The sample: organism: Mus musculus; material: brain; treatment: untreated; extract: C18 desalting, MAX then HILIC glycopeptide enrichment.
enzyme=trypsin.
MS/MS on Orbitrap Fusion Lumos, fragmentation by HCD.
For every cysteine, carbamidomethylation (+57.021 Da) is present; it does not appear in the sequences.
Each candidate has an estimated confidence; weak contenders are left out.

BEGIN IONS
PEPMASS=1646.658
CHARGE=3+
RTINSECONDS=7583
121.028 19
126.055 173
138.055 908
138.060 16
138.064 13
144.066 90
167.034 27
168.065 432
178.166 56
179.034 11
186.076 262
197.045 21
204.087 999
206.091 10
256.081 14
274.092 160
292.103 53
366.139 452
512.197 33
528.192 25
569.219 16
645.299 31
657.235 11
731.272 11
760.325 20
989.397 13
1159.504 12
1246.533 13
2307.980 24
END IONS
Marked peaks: -
Shortlist: no peptide assigned
Observed mass: 4936.952 Da